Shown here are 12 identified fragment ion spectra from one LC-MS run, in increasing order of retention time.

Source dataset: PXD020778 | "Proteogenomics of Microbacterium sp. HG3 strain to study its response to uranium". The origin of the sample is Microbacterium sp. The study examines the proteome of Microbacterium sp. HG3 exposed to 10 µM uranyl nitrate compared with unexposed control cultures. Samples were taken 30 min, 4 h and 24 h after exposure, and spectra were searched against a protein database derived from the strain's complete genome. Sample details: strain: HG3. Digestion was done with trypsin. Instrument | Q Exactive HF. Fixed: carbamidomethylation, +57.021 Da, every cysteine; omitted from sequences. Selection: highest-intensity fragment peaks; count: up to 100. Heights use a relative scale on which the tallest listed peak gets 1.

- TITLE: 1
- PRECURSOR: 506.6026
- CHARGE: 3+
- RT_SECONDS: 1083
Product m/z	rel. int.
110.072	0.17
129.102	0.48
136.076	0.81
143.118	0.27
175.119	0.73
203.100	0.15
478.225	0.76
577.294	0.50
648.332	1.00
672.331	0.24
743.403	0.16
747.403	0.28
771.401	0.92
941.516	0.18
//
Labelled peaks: 175.119 [y1 +R] | 478.225 [y4 +TSD] | 577.294 [y5 +V] | 648.332 [y6 +A] | 747.403 [y7 +V] | 672.331 [b6] | 771.401 [b7 +V] | 143.118 [a2] | 743.403 [a7]
Call: VAREESVVAVTSDR (very likely)
PTMs: none
Molecular formula: C62H108N20O24
Backbone bonds with an ion: 6 of 13
Neutral mass: 1516.786 Da

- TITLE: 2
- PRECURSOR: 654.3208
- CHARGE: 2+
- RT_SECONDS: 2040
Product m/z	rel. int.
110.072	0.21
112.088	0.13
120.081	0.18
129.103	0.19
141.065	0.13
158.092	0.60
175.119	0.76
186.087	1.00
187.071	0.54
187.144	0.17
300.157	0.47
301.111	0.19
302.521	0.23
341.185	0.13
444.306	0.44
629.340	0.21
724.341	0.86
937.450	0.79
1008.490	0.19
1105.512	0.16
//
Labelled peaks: 175.119 [y1 +R] | 724.341 [y8] | 937.450 [y11 +GGV] | 1008.490 [y12 +A] | 187.071 [b2 +DA] | 300.157 [b3 +L] | 158.092 [y1-NH3] | 186.087 [internal-AGG] | 112.088 [immonium R-NH3]
Call: DALAGGVGGTYGGGR (very likely)
PTMs: none
Molecular formula: C54H86N18O20
Backbone bonds with an ion: 5 of 14
Neutral mass: 1306.627 Da

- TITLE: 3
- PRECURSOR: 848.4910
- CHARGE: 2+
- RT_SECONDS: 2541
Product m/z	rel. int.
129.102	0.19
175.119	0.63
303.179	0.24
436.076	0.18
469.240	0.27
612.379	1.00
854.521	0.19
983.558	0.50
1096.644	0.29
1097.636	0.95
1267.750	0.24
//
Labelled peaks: 175.119 [y1 +R] | 303.179 [y2 +Q] | 612.379 [y5 +PVL] | 854.521 [y7 +NK] | 983.558 [y8 +E] | 1096.644 [y9 +L] | 469.240 [b6-H2O]
Call: LTGGTGLLENKPVLQR (very likely)
PTMs: none
Molecular formula: C74H130N22O23
Backbone bonds with an ion: 6 of 15
Neutral mass: 1694.967 Da

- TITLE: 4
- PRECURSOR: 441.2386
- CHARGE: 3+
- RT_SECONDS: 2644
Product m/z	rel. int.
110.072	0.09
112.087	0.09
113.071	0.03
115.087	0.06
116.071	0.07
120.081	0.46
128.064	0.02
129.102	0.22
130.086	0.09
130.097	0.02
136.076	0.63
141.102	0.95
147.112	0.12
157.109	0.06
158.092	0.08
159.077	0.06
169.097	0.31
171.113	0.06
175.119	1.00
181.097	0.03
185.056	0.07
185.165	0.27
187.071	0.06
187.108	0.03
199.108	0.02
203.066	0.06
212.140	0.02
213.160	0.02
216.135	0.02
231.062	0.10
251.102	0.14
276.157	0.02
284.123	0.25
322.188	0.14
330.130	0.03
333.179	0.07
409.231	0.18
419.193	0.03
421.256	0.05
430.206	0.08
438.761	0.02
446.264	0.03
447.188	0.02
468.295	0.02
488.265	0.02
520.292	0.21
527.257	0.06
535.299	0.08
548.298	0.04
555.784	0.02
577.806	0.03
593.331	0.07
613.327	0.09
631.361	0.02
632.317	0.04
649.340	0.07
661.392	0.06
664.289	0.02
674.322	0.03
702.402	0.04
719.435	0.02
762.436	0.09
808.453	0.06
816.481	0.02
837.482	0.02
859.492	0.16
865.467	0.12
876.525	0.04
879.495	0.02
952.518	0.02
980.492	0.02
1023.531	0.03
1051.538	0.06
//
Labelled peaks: 147.112 [y1 +K] | 276.157 [y2 +E] | 333.179 [y3 +G] | 446.264 [y4 +L] | 593.331 [y5 +F] | 808.453 [y7 +SK] | 879.495 [y8 +A] | 213.160 [b2 +LV] | 129.102 [y1-H2O] | 130.086 [y1-NH3] | 430.206 [b8-NH3^2] | 185.165 [a2] | 120.081 [immonium F]
Call: LVDDASKFLGEK (near certain)
PTMs: none
Molecular formula: C59H96N14O20
Backbone bonds with an ion: 8 of 11
Protein match: Chaperone protein DnaK (dnaK_1, A0A4Y4B509)
Neutral mass: 1320.694 Da

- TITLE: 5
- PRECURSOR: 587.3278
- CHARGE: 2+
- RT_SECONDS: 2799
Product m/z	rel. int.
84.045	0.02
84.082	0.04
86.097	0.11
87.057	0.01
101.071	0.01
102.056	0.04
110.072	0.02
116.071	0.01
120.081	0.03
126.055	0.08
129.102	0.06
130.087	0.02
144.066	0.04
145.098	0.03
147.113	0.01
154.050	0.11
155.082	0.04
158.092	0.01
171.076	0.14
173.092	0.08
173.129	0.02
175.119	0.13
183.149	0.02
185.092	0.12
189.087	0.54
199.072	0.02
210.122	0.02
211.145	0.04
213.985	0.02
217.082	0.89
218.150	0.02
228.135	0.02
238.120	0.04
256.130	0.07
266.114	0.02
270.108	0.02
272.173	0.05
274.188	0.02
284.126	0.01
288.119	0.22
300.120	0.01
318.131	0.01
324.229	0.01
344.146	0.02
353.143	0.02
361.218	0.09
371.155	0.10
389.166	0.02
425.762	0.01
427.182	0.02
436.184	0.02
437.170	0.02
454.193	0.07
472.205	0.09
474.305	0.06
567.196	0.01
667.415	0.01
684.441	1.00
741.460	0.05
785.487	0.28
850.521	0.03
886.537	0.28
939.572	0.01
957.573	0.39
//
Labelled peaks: 175.119 [y1 +R] | 274.188 [y2 +V] | 361.218 [y3 +S] | 474.305 [y4 +L] | 684.441 [y6 +PL] | 785.487 [y7 +T] | 886.537 [y8 +T] | 957.573 [y9 +A] | 217.082 [b2 +SE] | 288.119 [b3 +A] | 389.166 [b4 +T] | 158.092 [y1-NH3] | 667.415 [y6-NH3] | 939.572 [y9-H2O] | 199.072 [b2-H2O] | 270.108 [b3-H2O] | 371.155 [b4-H2O] | 472.205 [b5-H2O] | 189.087 [a2] | 145.098 [internal-AT-CO] | 155.082 [internal-AT-H2O] | 173.092 [internal-AT] | 183.149 [internal-PL-CO] | 211.145 [internal-PL] | 324.229 [internal-PLL] | 84.045 [immonium E-H2O] | 86.097 [immonium L/I] | 102.056 [immonium E]
Call: SEATTPLLSVR (near certain)
PTMs: none
Molecular formula: C50H88N14O18
Backbone bonds with an ion: 8 of 10
Neutral mass: 1172.641 Da

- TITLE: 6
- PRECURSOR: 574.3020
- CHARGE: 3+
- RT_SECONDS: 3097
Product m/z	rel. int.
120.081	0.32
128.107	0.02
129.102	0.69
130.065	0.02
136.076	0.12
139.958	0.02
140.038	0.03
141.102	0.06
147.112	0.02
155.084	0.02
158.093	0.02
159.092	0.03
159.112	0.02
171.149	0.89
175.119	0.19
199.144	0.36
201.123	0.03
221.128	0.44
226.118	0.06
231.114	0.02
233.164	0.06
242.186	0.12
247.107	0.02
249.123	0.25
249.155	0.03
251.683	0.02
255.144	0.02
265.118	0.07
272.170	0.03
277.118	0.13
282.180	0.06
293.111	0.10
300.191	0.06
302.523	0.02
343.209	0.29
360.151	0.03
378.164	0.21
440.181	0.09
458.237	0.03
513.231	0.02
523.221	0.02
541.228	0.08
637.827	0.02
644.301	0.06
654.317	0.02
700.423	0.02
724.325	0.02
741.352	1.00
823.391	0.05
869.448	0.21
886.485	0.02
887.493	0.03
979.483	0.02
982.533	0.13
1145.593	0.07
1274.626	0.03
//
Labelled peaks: 175.119 [y1 +R] | 272.170 [y2 +P] | 343.209 [y3 +A] | 458.237 [y4 +D] | 644.301 [y6 +GE] | 741.352 [y7 +P] | 869.448 [y8 +K] | 982.533 [y9 +L] | 1145.593 [y10 +Y] | 1274.626 [y11 +E] | 637.827 [y11^2] | 199.144 [b2 +VV] | 300.191 [b3 +T] | 158.093 [y1-NH3] | 255.144 [y2-NH3] | 724.325 [y7-NH3] | 282.180 [b3-H2O] | 171.149 [a2] | 201.123 [internal-VT] | 221.128 [internal-TF-CO] | 231.114 [internal-TF-H2O] | 242.186 [internal-LK] | 249.123 [internal-TF] | 265.118 [internal-EY-CO] | 277.118 [internal-FE] | 293.111 [internal-EY] | 378.164 [internal-TFE] | 440.181 [internal-FEY] | 541.228 [internal-TFEY] | 120.081 [immonium F] | 136.076 [immonium Y]
Call: VVTFEYLKPGEDAPR (near certain)
PTMs: none
Molecular formula: C79H121N19O24
Backbone bonds with an ion: 12 of 14
Neutral mass: 1719.884 Da

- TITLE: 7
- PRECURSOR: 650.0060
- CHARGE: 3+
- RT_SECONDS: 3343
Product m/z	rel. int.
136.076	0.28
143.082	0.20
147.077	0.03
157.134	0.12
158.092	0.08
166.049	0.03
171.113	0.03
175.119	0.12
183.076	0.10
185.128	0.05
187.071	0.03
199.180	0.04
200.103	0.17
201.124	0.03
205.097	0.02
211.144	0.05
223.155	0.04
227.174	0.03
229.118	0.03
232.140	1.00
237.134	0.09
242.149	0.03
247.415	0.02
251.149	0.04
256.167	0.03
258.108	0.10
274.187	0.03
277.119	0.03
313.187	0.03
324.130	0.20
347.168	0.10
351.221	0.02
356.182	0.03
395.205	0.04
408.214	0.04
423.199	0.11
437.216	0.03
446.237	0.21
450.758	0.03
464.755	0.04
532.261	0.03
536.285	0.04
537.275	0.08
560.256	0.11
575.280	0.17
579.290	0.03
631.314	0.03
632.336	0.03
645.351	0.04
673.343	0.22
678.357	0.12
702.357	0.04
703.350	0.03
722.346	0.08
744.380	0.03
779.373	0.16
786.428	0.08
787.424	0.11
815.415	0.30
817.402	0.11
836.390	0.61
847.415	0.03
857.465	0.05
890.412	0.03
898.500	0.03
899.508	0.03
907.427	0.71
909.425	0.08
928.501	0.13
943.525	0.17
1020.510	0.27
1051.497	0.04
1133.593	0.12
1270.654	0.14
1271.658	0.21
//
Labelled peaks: 175.119 [y1 +R] | 232.140 [y2 +G] | 347.168 [y3 +D] | 446.237 [y4 +V] | 575.280 [y5 +E] | 722.346 [y6 +F] | 779.373 [y7 +G] | 836.390 [y8 +G] | 907.427 [y9 +A] | 1020.510 [y10 +L] | 1133.593 [y11 +L] | 1270.654 [y12 +H] | 143.082 [b2 +AA] | 256.167 [b3 +I] | 313.187 [b4 +G] | 579.290 [b6 +EH] | 678.357 [b7 +V] | 815.415 [b8 +H] | 408.214 [b8^2] | 928.501 [b9 +L] | 464.755 [b9^2] | 158.092 [y1-NH3] | 787.424 [a8] | 157.134 [internal-AI-CO] | 171.113 [internal-IG] | 185.128 [internal-AI] | 187.071 [internal-GE] | 199.180 [internal-LL-CO] | 201.124 [internal-EV-CO] | 205.097 [internal-GF] | 223.155 [internal-HL-CO] | 227.174 [internal-LL] | 229.118 [internal-EV] | 237.134 [internal-HV] | 242.149 [internal-AIG] | 251.149 [internal-HL] | 277.119 [internal-FE] | 324.130 [internal-GEH] | 423.199 [internal-GEHV] | 437.216 [internal-IGEH] | 1271.658 [y12 13C]
Call: AAIGEHVHLLAGGFEVDGR (near certain)
PTMs: none
Molecular formula: C86H134N26O26
Backbone bonds with an ion: 16 of 18
Neutral mass: 1946.996 Da

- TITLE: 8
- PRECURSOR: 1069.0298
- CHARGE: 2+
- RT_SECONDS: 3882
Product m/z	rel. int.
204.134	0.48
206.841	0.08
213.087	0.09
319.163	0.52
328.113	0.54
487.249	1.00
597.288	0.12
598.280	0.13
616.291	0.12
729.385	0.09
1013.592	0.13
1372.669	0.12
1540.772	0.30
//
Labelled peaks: 204.134 [y2 +GK] | 319.163 [y3 +D] | 487.249 [y5 +PA] | 616.291 [y6 +E] | 729.385 [y7 +I] | 1372.669 [y13] | 1540.772 [y15 +PA] | 597.288 [b6] | 598.280 [y6-H2O] | 213.087 [internal-PD] | 328.113 [internal-PDD]
Call: VGLPDDPATQM(ox)GPIIEPADGK (very likely)
PTMs: oxidation on M11
Molecular formula: C92H149N23O33S
Backbone bonds with an ion: 7 of 20
Neutral mass: 2136.045 Da

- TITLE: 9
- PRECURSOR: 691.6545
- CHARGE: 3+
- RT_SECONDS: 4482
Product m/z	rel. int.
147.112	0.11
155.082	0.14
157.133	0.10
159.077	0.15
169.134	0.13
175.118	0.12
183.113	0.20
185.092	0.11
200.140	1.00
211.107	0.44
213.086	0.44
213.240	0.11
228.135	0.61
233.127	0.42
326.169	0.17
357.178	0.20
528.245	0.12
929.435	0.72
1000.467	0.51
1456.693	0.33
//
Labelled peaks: 147.112 [y1 +K] | 929.435 [y7] | 1000.467 [y8 +A] | 1456.693 [y12] | 228.135 [b2 +NL] | 357.178 [b3 +E] | 211.107 [b2-NH3] | 200.140 [a2] | 185.092 [internal-PD-CO] | 213.086 [internal-PD]
Call: NLEPYPDLMAPCWTTHK (very likely)
PTMs: only the fixed ones
Molecular formula: C93H137N23O27S2
Backbone bonds with an ion: 6 of 16
Neutral mass: 2071.942 Da

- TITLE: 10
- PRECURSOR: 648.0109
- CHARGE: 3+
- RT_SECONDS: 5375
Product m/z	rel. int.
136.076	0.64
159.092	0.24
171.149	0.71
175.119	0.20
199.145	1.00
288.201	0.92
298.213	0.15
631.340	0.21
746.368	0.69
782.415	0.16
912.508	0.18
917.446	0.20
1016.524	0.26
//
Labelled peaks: 175.119 [y1 +R] | 288.201 [y2 +L] | 631.340 [y5 +LDD] | 746.368 [y6 +D] | 199.145 [b2 +VV] | 298.213 [b3 +V] | 171.149 [a2]
Call: VVVVATDELGNVDLDDLR (very likely)
PTMs: none
Molecular formula: C83H140N22O31
Backbone bonds with an ion: 6 of 17
Protein match: Glycine dehydrogenase (decarboxylating) (gcvP, A0AAJ5SK22)
Neutral mass: 1941.011 Da

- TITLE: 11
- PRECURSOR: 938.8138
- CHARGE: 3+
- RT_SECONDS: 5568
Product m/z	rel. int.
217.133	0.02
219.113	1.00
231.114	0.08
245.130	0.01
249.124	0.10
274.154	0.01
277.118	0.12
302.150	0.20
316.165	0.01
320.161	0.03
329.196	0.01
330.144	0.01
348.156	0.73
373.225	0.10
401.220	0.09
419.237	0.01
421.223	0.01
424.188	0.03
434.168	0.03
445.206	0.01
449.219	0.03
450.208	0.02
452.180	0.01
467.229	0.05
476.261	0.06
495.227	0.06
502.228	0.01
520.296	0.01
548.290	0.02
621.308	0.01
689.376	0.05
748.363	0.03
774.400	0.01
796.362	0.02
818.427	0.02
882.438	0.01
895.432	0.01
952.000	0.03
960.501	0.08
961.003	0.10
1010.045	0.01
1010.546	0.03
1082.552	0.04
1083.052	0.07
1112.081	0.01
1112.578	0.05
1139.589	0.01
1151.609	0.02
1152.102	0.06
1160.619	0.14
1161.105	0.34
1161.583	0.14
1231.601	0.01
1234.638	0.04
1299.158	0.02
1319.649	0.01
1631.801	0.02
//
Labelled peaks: 419.237 [y3 +PFR] | 476.261 [y4 +G] | 689.376 [y6 +GR] | 818.427 [y7 +E] | 1319.649 [y11] | 960.501 [y16^2] | 1010.045 [y17^2 +V] | 1112.081 [y19^2 +GF] | 1160.619 [y20^2 +P] | 219.113 [b2 +AF] | 348.156 [b3 +E] | 495.227 [b4 +F] | 796.362 [b7 +PGF] | 895.432 [b8 +V] | 952.000 [y16-NH3^2] | 1151.609 [y20-H2O^2] | 1152.102 [y20-NH3^2] | 330.144 [b3-H2O] | 1161.583 [b20-NH3^2] | 320.161 [a3] | 467.229 [a4] | 217.133 [internal-FP-CO] | 245.130 [internal-FP] | 249.124 [internal-FE-CO] | 277.118 [internal-FE] | 302.150 [internal-FPG] | 401.220 [internal-PGFV] | 424.188 [internal-FEF] | 449.219 [internal-FPGF] | 502.228 [internal-PQFE] | 961.003 [y16^2 13C] | 1010.546 [y17^2 13C]
Call: AFEFPGFVPAYIRPQFEEGRGPFR (very likely)
PTMs: none
Molecular formula: C135H188N34O33
Backbone bonds with an ion: 11 of 23
Protein match: Urocanate hydratase (hutU, A0AAJ6ANV2)
Neutral mass: 2813.420 Da

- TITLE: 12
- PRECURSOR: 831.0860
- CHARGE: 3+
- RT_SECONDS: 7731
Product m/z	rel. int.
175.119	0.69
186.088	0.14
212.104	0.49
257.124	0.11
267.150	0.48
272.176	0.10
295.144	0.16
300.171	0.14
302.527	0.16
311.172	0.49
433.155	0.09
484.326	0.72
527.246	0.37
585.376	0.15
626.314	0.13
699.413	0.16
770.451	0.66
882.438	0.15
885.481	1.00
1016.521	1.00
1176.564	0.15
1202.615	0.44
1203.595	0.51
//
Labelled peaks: 175.119 [y1 +R] | 484.326 [y4 +PLV] | 585.376 [y5 +T] | 699.413 [y6 +N] | 770.451 [y7 +A] | 885.481 [y8 +D] | 1016.521 [y9 +M] | 1202.615 [y10 +W] | 295.144 [b2 +FF] | 1176.564 [b11] | 267.150 [a2] | 186.088 [internal-GQ] | 212.104 [internal-PN] | 257.124 [internal-AGQ] | 272.176 [internal-LW-CO] | 300.171 [internal-LW] | 311.172 [internal-PNV] | 433.155 [internal-WMD] | 527.246 [internal-PNVTD] | 626.314 [internal-PNVTDV]
Call: FFPNVTDVAGQLWMDANTPLVR (very likely)
PTMs: none
Molecular formula: C114H171N29O32S
Backbone bonds with an ion: 10 of 21
Neutral mass: 2490.236 Da